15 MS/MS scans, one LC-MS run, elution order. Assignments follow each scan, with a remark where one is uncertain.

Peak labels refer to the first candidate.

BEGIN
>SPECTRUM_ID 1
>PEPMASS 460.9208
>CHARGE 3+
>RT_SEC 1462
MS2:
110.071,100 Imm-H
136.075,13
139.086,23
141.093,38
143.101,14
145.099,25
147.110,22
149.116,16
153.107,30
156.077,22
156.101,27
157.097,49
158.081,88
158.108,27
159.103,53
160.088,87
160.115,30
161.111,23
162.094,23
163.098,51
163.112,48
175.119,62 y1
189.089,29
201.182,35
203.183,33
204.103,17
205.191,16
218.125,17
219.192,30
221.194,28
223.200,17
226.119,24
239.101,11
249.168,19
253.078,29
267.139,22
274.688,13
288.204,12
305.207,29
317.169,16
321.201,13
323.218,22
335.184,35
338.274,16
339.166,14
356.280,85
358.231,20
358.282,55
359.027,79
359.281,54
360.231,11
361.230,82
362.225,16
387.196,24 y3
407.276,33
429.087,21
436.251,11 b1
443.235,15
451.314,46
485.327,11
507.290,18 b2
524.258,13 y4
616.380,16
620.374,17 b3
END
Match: [+304.2054]-MALVHHPDR via the M+1 peak
Certainty: 0.55
Neutral mass: 1379.741 Da (M+1 peak)

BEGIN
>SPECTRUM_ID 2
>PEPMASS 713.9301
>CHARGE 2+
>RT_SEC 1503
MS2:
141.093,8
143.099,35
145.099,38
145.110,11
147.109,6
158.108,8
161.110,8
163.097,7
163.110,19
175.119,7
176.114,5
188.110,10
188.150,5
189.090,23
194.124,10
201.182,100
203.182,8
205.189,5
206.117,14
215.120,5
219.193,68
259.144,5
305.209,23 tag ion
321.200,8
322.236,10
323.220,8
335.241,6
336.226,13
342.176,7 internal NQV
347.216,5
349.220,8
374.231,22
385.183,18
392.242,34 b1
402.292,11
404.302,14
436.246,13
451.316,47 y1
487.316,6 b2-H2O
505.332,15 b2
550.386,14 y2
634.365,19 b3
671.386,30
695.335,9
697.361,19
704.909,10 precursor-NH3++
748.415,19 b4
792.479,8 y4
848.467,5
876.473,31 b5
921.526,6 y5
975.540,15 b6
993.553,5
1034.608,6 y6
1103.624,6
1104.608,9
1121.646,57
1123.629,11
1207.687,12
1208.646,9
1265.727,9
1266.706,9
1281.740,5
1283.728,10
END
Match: [+304.2054]-SLENQVK[+304.2054] via the M+1 peak
Certainty: 0.99
Calculated monoisotopic mass: 1424.8449 Da
Species: Penaeus vannamei
Neutral mass: 1425.846 Da (M+1 peak)

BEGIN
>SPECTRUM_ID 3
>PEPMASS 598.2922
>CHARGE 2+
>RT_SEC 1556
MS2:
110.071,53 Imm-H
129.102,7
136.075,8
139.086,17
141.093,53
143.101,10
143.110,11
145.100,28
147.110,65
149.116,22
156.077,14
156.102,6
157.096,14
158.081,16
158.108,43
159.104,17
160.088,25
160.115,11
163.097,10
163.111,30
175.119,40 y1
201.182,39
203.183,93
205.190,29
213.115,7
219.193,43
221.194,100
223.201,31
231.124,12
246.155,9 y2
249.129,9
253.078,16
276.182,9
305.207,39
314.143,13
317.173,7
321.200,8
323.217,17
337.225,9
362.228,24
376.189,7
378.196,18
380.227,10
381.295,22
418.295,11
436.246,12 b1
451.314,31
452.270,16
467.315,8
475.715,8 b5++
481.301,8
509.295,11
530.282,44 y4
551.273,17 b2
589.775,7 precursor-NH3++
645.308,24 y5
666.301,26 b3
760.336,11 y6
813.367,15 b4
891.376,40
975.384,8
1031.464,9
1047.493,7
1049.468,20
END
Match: [+304.2054]-MDDFHAR
Certainty: 0.98
Calculated monoisotopic mass: 1194.5758 Da
Neutral mass: 1194.570 Da

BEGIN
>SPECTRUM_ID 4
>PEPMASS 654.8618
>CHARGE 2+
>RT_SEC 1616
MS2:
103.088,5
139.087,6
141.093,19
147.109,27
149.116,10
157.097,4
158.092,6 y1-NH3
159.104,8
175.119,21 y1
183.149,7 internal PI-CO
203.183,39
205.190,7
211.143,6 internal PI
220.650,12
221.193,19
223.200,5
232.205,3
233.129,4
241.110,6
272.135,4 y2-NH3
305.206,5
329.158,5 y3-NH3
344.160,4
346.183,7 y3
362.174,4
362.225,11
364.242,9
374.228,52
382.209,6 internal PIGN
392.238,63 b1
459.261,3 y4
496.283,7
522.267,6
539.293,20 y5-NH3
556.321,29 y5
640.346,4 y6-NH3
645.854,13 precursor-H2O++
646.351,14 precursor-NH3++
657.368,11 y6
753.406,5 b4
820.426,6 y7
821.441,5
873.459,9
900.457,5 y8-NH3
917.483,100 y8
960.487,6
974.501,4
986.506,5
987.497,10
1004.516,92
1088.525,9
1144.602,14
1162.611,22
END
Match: [+304.2054]-SPYTPIGNR
Certainty: 0.99
Calculated monoisotopic mass: 1307.7141 Da
Neutral mass: 1307.709 Da

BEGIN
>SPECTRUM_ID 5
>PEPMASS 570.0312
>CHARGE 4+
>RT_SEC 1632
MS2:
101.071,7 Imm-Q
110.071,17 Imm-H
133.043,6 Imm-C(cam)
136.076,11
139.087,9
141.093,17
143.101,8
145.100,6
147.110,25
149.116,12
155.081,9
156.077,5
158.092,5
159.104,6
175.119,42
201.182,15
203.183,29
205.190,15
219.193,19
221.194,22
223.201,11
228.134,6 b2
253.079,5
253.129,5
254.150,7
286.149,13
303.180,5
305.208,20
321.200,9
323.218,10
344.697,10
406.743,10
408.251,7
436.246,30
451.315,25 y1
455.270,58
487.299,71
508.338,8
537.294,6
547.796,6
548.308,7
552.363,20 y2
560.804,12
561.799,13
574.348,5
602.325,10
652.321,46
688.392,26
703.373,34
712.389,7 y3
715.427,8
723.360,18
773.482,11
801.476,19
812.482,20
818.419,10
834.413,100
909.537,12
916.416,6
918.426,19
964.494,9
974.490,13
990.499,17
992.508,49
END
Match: VQHDMC[+57.0215]QGQLP[+15.9949]GVVC[+57.0215]TK[+304.2054]
Certainty: 0.25
Alternatives: VQHDM[+15.9949]C[+57.0215]QGQLPGVVC[+57.0215]TK[+304.2054] (0.10)
Localization is not certain.
Neutral mass: 2276.096 Da

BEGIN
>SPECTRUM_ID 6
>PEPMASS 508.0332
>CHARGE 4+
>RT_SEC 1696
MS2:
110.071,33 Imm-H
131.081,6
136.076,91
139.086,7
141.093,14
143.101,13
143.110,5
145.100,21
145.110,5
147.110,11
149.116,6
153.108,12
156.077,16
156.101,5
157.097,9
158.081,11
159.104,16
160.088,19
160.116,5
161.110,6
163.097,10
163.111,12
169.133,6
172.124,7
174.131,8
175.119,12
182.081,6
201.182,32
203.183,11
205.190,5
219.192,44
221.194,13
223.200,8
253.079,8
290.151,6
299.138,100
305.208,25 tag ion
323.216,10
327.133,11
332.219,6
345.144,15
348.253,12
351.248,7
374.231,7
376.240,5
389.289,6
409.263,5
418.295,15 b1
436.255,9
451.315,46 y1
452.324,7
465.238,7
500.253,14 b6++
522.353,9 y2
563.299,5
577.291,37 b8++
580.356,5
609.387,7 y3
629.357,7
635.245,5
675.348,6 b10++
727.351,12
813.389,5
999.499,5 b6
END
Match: [+304.2054]-LN[+0.9840]EAHEPGPVASAK[+304.2054]
Certainty: 0.90
Calculated monoisotopic mass: 2028.1101 Da
Species: Penaeus vannamei
Neutral mass: 2028.104 Da

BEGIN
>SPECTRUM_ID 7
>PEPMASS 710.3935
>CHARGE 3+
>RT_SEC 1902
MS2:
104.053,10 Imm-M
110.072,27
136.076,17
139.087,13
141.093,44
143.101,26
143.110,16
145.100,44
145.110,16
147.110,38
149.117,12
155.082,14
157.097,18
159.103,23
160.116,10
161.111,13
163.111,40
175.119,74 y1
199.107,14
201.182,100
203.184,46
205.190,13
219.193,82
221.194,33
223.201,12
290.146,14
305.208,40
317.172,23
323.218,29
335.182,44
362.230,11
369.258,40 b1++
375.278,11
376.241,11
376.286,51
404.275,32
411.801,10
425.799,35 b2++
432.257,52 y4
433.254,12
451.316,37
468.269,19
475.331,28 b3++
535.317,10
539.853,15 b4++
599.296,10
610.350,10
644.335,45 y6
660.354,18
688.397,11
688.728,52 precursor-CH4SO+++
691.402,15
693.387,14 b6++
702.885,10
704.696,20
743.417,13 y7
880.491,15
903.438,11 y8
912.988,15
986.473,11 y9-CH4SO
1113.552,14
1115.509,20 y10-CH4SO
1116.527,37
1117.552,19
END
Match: [+304.2054]-K[+304.2054]LVEM[+15.9949]C[+57.0215]VPDASVR via the M+1 peak
Certainty: 0.99
Calculated monoisotopic mass: 2127.1642 Da
Neutral mass: 2128.159 Da (M+1 peak)

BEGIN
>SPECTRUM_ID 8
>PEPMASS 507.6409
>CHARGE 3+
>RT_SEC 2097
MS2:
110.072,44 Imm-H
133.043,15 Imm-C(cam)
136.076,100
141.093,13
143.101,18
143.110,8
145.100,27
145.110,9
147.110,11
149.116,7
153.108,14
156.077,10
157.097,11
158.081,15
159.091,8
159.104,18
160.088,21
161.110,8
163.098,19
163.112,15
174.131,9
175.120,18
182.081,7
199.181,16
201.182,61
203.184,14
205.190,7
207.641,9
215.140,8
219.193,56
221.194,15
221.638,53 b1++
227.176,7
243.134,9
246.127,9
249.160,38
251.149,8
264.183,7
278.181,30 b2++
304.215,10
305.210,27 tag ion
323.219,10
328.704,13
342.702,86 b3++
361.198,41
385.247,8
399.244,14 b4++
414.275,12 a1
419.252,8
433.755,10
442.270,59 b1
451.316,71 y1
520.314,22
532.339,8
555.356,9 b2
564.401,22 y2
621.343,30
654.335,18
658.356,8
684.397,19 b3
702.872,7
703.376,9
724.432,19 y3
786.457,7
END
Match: [+304.2054]-HLEIC[+57.0215]LK[+304.2054]
Certainty: 0.95
Calculated monoisotopic mass: 1519.9006 Da
Neutral mass: 1519.901 Da

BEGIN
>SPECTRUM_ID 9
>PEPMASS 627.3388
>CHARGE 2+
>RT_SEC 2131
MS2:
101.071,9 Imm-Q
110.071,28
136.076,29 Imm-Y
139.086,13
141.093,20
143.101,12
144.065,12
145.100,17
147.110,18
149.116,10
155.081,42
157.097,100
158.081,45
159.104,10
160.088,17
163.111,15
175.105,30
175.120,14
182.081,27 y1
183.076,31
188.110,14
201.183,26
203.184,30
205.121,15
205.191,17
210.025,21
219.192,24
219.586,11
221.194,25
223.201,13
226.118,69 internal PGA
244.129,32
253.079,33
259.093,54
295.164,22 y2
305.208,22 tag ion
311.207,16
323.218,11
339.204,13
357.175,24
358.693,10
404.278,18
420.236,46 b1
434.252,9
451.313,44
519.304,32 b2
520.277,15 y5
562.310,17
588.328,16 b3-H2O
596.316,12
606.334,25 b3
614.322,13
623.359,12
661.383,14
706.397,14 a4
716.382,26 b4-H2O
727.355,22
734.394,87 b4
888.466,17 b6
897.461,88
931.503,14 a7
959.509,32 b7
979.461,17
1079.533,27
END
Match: [+304.2054]-DVSQPGALY
Certainty: 0.99
Calculated monoisotopic mass: 1252.6606 Da
Species: Penaeus vannamei
Neutral mass: 1252.663 Da

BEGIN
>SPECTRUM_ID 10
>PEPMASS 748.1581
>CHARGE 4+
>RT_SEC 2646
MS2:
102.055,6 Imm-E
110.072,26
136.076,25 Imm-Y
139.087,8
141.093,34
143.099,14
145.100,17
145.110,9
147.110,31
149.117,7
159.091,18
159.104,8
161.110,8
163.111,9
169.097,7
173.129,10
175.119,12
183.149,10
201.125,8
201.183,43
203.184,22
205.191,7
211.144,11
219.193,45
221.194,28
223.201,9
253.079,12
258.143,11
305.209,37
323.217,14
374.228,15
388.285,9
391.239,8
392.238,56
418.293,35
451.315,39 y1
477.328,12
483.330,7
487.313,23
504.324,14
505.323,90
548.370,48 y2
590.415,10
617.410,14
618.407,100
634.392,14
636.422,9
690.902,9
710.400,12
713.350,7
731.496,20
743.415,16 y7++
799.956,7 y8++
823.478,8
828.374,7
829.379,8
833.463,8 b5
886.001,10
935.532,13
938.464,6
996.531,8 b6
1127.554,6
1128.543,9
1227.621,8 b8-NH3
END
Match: [+304.2054]-KIGDDYFTFITEC[+57.0215]K[+304.2054]DPK[+304.2054]
Certainty: 0.55
Alternatives: K[+304.2054]IGDDYFTFITEC[+57.0215]K[+304.2054]DPK[+304.2054] (0.30)
Localization is not certain.
Species: Penaeus vannamei
Neutral mass: 2988.603 Da

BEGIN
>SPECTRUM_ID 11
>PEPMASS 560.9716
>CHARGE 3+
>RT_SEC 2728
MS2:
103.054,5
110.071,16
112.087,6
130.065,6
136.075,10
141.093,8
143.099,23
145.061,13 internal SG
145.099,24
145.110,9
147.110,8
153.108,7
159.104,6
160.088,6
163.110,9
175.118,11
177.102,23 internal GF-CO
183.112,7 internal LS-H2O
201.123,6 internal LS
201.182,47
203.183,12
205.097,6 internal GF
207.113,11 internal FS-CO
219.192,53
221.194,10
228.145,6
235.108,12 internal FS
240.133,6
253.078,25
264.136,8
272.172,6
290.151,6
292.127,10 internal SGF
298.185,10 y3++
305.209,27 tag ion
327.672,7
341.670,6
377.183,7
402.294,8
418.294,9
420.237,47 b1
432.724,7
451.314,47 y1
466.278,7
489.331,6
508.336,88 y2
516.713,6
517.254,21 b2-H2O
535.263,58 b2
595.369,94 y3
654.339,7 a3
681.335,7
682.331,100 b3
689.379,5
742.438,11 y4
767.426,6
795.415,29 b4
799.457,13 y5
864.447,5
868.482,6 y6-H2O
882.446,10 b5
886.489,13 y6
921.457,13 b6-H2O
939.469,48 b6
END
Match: [+304.2054]-N[+0.9840]N[+0.9840]FLSGFSGK[+304.2054]
Certainty: 0.99
Calculated monoisotopic mass: 1679.8980 Da
Neutral mass: 1679.893 Da

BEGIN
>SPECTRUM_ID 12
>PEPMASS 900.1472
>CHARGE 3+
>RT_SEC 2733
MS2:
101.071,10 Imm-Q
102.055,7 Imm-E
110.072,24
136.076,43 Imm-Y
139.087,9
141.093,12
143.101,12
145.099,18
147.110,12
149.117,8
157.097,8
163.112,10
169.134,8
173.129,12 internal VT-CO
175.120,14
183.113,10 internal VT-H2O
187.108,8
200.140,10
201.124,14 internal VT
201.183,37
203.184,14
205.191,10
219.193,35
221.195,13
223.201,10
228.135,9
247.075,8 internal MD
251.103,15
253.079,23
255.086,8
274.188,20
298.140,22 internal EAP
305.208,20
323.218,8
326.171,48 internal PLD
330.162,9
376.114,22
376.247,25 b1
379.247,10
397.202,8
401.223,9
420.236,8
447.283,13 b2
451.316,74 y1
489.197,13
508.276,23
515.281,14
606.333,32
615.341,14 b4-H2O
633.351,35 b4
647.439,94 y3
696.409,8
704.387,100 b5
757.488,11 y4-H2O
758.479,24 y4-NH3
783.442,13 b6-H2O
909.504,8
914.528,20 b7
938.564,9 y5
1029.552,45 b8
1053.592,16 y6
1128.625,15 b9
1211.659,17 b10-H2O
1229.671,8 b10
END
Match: [+304.2054]-AAGEAPLDVTVMDAN[+0.9840]YQPVK[+304.2054]
Certainty: 0.85
Alternatives: [+304.2054]-AAGEAPLDVTVMDANYQPVK[+304.2054] via the M+1 peak (0.10)
Either deamidation, or the instrument picked a heavier isotope.
Calculated monoisotopic mass: 2697.4145 Da
Species: Penaeus vannamei
Neutral mass: 2697.420 Da

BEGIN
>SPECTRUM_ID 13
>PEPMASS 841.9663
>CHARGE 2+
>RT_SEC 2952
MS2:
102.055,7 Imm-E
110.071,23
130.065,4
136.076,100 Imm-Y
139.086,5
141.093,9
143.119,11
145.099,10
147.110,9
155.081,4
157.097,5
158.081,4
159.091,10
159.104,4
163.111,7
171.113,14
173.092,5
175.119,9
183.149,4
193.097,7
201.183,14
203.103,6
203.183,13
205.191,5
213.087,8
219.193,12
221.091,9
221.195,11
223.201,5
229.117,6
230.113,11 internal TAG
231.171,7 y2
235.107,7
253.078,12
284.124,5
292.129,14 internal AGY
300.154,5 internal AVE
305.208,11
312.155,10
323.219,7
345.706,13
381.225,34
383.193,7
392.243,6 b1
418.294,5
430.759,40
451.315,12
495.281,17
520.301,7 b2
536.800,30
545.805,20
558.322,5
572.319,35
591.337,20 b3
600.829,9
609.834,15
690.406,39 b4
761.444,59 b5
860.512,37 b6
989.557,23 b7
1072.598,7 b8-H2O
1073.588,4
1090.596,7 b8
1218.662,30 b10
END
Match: [+304.2054]-SQAVAVETAGYAVL
Certainty: 0.99
Calculated monoisotopic mass: 1681.9194 Da
Species: Penaeus vannamei
Neutral mass: 1681.918 Da

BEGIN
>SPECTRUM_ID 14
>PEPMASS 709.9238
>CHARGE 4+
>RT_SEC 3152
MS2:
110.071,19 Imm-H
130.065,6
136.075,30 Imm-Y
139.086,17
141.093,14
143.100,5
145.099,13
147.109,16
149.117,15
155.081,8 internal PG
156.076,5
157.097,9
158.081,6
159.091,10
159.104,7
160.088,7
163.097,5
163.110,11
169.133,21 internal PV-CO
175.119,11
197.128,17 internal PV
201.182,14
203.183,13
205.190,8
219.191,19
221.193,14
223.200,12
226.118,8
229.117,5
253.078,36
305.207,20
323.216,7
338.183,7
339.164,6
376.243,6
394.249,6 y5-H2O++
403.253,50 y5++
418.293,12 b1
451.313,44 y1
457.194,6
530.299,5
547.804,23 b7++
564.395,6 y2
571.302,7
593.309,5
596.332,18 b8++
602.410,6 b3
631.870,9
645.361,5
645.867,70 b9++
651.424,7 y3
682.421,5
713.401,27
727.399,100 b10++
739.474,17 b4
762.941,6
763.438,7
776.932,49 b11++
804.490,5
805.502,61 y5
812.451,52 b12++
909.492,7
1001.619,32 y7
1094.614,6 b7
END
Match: [+304.2054]-IALHPEEPVYVAIVPVPGSLK[+304.2054]
Certainty: 0.99
Calculated monoisotopic mass: 2835.6724 Da
Neutral mass: 2835.666 Da

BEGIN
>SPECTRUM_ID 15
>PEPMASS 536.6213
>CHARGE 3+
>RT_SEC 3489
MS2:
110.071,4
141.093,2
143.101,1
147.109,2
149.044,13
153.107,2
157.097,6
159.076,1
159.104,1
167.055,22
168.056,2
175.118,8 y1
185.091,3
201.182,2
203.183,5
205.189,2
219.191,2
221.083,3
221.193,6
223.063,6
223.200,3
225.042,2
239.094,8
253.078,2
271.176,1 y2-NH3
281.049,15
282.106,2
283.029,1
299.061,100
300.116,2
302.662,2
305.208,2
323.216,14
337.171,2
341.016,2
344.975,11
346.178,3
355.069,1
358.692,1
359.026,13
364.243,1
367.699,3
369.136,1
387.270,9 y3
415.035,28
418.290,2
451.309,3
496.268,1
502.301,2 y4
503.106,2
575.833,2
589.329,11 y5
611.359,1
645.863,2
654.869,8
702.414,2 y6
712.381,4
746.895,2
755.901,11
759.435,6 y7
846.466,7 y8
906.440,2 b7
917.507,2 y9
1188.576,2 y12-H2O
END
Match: [+304.2054]-PSDSASGISDVLR
Certainty: 0.90
Calculated monoisotopic mass: 1606.8469 Da
Neutral mass: 1606.842 Da

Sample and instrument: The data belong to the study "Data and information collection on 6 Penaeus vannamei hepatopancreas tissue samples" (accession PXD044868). The sample was obtained from Penaeus vannamei. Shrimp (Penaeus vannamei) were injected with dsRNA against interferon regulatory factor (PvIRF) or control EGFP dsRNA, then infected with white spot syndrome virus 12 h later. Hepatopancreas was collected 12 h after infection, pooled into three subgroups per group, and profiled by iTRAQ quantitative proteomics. Digestion of the proteins employed trypsin. MS instrument: Q Exactive HF.